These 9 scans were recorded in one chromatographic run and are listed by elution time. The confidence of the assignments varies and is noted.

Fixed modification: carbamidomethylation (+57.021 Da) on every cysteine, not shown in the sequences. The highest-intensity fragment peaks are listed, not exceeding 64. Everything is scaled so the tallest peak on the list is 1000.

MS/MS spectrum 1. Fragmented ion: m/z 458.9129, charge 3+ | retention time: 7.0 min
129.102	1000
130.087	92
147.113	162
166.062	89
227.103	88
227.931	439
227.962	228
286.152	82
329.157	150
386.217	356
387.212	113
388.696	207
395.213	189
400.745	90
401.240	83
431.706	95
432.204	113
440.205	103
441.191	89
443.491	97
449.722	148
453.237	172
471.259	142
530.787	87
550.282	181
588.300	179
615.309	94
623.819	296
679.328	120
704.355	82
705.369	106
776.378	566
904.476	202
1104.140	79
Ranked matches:
#1 KADGVKPQ(+0.98)TNSTK	98%
Monoisotopic mass: 1373.7151 Da | Order not shown by the fragments: G4-V5, T9-T12
Peak assignments:
y1-H2O	129.10
y7	776.38
y12²⁺	623.82
y7²⁺	388.70
y8	904.48
y5	550.28
y11²⁺	588.30
p-NH3³⁺	453.24
y1	147.11
b5	471.26
y6	679.33
y12-NH3²⁺	615.31
y1-NH3	130.09
int PQ(+0.98)	227.10
y10²⁺	530.79

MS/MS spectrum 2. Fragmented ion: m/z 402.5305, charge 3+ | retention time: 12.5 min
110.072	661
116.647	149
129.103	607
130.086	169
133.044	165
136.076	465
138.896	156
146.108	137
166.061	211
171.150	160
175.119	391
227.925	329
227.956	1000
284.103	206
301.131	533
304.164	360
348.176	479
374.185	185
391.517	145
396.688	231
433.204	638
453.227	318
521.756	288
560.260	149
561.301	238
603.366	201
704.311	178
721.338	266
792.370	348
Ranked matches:
#1 YHLACKEER	99%
Monoisotopic mass: 1204.5659 Da | Protein match: Protein kinase C and casein kinase substrate in neurons protein 1 (Pacsin1, Q61644) | Termini: one end was not made by the enzyme | Order not shown by the fragments: none
Peak assignments:
immonium H	110.07
y3	433.20
b2	301.13
y8³⁺	348.18
immonium Y	136.08
y1	175.12
y2	304.16
y6	792.37
y7²⁺	453.23
y8²⁺	521.76
y5	721.34
y4	561.30
y6²⁺	396.69
y5-NH3	704.31
immonium C(cam)	133.04

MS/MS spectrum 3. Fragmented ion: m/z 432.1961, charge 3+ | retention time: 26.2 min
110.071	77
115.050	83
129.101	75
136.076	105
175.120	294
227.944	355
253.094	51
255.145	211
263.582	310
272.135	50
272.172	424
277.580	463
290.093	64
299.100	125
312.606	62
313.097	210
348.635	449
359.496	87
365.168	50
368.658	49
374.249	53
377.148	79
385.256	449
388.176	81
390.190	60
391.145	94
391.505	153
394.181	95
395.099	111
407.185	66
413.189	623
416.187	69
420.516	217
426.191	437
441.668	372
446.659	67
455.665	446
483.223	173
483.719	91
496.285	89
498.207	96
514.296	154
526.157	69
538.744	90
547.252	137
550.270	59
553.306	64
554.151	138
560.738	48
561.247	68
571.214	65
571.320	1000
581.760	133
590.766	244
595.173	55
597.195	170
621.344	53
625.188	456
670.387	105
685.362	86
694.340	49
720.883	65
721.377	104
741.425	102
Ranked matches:
#1 GGSQGEAVGELPR, carrying a calcium ion in place of two protons (+37.947 Da) at an undetermined site	90%
Protein match: 2',3'-cyclic-nucleotide 3'-phosphodiesterase (Cnp, P16330)
Peak assignments:
y5	571.32
y12³⁺	413.19
b7	625.19
y3	385.26
p-H2O³⁺	426.19
y2	272.17
y1	175.12
y11²⁺	590.77
y2-NH3	255.15
y9²⁺	483.22
a7	597.20
y4	514.30
b6	554.15
y10²⁺	547.25
y11-H2O²⁺	581.76
y6	670.39
y7	741.43
y11³⁺	394.18
y10-NH3²⁺	538.74
y4-H2O	496.29
b2	115.05
a6	526.16
y5-H2O	553.31
y10³⁺	365.17

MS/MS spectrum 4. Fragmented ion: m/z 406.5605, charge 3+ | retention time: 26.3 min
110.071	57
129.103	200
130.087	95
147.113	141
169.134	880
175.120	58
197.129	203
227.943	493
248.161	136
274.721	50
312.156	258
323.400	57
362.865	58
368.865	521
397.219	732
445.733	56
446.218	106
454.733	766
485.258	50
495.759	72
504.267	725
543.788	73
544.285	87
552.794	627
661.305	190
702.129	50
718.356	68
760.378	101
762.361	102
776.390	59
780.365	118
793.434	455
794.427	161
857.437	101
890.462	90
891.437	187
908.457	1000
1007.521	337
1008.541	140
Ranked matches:
#1 IPVN(+0.98)NRFQTK	98%
Monoisotopic mass: 1216.6564 Da | Protein match: Dihydrolipoyl dehydrogenase, mitochondrial (Dld, O08749) | Order not shown by the fragments: N5-Q8
Peak assignments:
y7	908.46
int PV-CO	169.13
y7²⁺	454.73
y6²⁺	397.22
y8²⁺	504.27
y9²⁺	552.79
y9³⁺	368.87
y6	793.43
y8	1007.52
int PVN(+0.98)	312.16
int PV	197.13
y1-H2O	129.10
y7-NH3	891.44
y1	147.11
y2	248.16
y7-NH3²⁺	446.22
y1-NH3	130.09
y9-NH3²⁺	544.29
y9-H2O²⁺	543.79
y8-NH3²⁺	495.76

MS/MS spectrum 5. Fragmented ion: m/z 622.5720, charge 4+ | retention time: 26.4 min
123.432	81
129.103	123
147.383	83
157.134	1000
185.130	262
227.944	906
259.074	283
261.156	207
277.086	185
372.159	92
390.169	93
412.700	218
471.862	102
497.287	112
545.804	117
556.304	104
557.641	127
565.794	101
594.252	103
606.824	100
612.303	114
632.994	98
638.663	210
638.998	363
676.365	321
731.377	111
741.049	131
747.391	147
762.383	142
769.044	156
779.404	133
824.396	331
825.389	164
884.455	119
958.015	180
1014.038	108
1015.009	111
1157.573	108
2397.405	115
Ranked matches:
#1 AIEM(+15.99)LGGELGSKKPVHPN(+0.98)DHVNK	90%
Monoisotopic mass: 2486.2588 Da | Protein match: Fumarate hydratase, mitochondrial (Fh, P97807) | Order not shown by the fragments: A1-I2, E3-M4, G6-E8, G10-K13, P14-H16, P17-N18, H20-V21, N22-K23
Peak assignments:
a2	157.13
y18³⁺ 13C	639.00
y7	824.40
y19³⁺	676.37
int EM(+15.99)-H2O	259.07
b2	185.13
y7²⁺	412.70
y18³⁺	638.66
y2	261.16
int EM(+15.99)	277.09
y14²⁺	779.40
y15³⁺	557.64
y1-H2O	129.10
y5	612.30
y4	497.29
y10	1157.57
y19²⁺	1014.04
int IEM(+15.99)	390.17
int IEM(+15.99)-H2O	372.16

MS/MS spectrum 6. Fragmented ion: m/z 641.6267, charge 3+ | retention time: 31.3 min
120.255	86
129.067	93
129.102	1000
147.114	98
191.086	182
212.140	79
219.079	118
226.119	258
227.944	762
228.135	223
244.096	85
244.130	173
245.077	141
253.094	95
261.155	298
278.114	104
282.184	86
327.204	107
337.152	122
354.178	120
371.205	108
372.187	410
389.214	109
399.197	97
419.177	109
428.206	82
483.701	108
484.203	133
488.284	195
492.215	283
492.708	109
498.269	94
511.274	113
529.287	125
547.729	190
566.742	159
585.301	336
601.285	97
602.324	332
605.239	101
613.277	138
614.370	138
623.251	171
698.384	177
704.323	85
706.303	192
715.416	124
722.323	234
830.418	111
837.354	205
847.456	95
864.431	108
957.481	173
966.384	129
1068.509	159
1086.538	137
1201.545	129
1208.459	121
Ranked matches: unknown

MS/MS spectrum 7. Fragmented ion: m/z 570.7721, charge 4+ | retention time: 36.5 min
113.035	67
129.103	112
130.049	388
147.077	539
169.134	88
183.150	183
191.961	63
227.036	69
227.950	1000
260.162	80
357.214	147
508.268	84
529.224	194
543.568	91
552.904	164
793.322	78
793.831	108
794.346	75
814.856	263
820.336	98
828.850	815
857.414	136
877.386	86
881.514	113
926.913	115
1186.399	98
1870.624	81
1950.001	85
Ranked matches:
#1 DGKW(+31.99)QNVHFHCSGAPVAPLQ	30%
#2 something unlisted	70%
Peak assignments:
b14²⁺	828.85
y1	147.08
y1-NH3	130.05
b13³⁺	529.22
b14³⁺	552.90
y3	357.21
b16²⁺	926.91
b14-NH3²⁺	820.34
b15²⁺	877.39
y2	260.16

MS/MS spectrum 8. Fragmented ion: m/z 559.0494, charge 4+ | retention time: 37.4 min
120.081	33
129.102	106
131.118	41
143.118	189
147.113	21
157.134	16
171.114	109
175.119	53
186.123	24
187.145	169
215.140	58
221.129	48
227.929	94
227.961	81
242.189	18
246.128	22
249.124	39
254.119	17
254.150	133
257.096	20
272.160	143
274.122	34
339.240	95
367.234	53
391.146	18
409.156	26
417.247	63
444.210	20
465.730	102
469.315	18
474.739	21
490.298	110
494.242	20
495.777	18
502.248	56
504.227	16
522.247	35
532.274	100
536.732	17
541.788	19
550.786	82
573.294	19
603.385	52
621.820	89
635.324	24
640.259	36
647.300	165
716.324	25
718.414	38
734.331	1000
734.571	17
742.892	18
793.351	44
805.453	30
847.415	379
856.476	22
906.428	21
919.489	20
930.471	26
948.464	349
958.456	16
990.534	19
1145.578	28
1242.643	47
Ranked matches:
#1 LCTFILKNPPENSDIGTGKK isolated at M+1	90%
Monoisotopic mass: 2231.1620 Da | Protein match: Eukaryotic translation initiation factor 5 (Eif5, P59325) | Order not shown by the fragments: L1-C2, T3-F4, K7-N8, P10-E11, G16-K19
Peak assignments:
y5	490.30
y1-H2O	129.10
y12²⁺	621.82
y6	603.39
y12	1242.64
y7	718.41
b4	522.25
b2	274.12
immonium F	120.08
y8	805.45
y11	1145.58
b5	635.32
a2	246.13
y1	147.11
y9	919.49
a4	494.24
y11²⁺	573.29
b8	990.53
b8²⁺	495.78
y14²⁺	742.89
b4-H2O	504.23

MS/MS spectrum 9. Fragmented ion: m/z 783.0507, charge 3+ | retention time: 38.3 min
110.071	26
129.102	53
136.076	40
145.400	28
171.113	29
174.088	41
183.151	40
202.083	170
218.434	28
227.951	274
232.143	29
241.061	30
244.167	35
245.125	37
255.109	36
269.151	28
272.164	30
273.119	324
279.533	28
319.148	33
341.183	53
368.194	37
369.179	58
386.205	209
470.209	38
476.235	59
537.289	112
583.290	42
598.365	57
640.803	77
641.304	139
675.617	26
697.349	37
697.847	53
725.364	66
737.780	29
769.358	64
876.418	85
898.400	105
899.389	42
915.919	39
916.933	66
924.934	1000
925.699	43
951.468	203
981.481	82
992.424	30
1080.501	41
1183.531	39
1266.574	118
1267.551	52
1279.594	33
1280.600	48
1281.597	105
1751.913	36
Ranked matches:
#1 NSAILPPTCLGE(+14.02)EPESTPAHGR	80%
#2 NSAILPPTCLGEE(+14.02)PESTPAHGR	10%
#3 something unlisted	10%
Protein match: Protein phosphatase 1H (Ppm1h, Q3UYC0)
Peak assignments, taking the likeliest candidate:
y17²⁺	924.93
b3	273.12
b4	386.21
y9	951.47
b2	202.08
y5	537.29
y16²⁺	876.42
y18²⁺	981.48
y12²⁺	640.80
y7	725.36
y9²⁺	476.24
b4-NH3	369.18
y13²⁺ 13C	697.85
y12	1280.60
a2	174.09
y10	1080.50
y17-H2O²⁺	915.92
a3	245.13
y13²⁺	697.35
b4-H2O	368.19
b3-H2O	255.11
int SAI	272.16
y2	232.14
int LG	171.11
y5²⁺	269.15
immonium H	110.07

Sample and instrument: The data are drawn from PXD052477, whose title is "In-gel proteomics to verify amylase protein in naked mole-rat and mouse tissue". The study's record names Mus musculus and Heterocephalus glaber. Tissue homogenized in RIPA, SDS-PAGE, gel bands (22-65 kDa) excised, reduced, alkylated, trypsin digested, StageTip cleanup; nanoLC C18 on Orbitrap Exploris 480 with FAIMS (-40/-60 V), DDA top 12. Sample conditions: extract: in-gel tryptic digest. Protein digestion was performed with trypsin. Spectra were acquired by HCD fragmentation; the instrument was Orbitrap Exploris 480.